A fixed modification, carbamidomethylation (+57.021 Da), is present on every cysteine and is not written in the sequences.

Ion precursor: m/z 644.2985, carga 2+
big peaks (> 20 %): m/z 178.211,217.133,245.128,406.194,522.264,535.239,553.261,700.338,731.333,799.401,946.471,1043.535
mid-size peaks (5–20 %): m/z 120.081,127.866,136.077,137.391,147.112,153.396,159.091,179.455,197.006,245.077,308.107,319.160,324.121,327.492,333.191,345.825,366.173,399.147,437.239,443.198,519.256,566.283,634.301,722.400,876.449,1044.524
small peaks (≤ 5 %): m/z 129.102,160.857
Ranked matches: {"EDPFVFFSGDK": "very high"}
PTMs: none; Formula: C61H82N12O19; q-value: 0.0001; Source protein: tRNA (cytosine(34)-C(5))-methyltransferase (LOC113494141, A0A7E5VIP3); Residues: 492-502; Taxon: Trichoplusia ni; Residues whose order the peaks leave open: E1-D2, G9-D10
Fragment assignments: 120.081 [immonium F] | 129.102 [y1-H2O] | 147.112 [y1] | 217.133 [internal-PF-CO] | 245.077 [b2] | 245.128 [internal-PF] | 319.160 [y3] | 324.121 [b3-H2O] | 406.194 [y4] | 522.264 [y9++] | 553.261 [y5] | 700.338 [y6] | 799.401 [y7] | 946.471 [y8] | 1043.535 [y9]

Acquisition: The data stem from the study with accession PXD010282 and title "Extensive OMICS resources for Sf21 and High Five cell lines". Species listed for the study: Spodoptera frugiperda and Trichoplusia ni. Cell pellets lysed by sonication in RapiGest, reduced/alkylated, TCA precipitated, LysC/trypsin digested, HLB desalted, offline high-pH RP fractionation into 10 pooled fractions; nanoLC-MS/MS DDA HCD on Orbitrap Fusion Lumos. The sample: strain: High Five; material: cells; extract: tryptic peptides, high pH reversed-phase prefractionated; method: MaxQuant Andromeda peak list, HCD FTMS. enzyme=trypsin. Processing: isotope clusters collapsed and converted to charge 1; other peaks left as measured.